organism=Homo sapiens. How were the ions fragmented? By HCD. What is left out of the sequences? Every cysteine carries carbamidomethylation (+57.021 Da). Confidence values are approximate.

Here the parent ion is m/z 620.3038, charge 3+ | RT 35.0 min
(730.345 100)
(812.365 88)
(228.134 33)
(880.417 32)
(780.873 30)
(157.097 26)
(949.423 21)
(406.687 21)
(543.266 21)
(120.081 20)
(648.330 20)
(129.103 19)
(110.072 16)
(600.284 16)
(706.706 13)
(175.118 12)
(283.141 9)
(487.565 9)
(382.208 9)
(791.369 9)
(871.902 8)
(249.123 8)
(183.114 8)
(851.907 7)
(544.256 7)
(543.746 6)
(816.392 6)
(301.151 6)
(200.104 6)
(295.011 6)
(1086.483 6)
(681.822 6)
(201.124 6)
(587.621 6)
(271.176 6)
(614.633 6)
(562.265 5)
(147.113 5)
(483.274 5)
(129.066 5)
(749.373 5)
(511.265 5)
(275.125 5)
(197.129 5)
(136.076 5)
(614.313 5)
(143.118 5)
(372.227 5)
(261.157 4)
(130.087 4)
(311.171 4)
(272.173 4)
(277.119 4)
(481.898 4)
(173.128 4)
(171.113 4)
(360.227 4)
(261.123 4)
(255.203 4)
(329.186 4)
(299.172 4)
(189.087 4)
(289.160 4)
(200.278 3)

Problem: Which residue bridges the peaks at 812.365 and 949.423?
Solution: Measured gap 137.058 versus residue mass 137.059: a match to histidine (H).

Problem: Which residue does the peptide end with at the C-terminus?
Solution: The residue is arginine (R).

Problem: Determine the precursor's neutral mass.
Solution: The neutral mass is 1857.890 Da, from (m/z − 1.00728) × 3.

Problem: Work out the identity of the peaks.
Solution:
mz,ion
175.118,y1+
543.266,y5+
812.365,y8+
406.687,y8++
949.423,y9+
1086.483,y10+
543.746,y10++
600.284,y11++
681.822,y12++
730.345,y13++
780.873,y14++
816.392,y15++
851.907,y16++
880.417,y17++
157.097,b2+
228.134,b3+
299.172,b4+
871.902,y17-NH3++
382.208,b5-H2O+
129.103,a2+
271.176,a4+
614.633,p-NH3+++
129.066,internal GA
200.104,internal GAA
261.123,internal PY
275.125,internal HH
301.151,internal GAAT
511.265,internal PYLH
648.330,internal PYLHH
110.072,imm(H)
136.076,imm(Y)

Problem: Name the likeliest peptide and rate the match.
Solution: VGAATPYLHHPGDSHSGR 99%

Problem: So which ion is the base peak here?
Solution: The ion y13++ accounts for m/z 730.345: the last 13 residues (PYLHHPGDSHSGR), charge 2+.

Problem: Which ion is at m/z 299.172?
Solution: m/z 299.172 is due to b4+, that is, the first 4 residues (VGAA), charge 1+.

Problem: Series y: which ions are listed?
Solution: y1, y5, y8, y9, y10, y11, y12, y13, y14, y15, y16 and y17.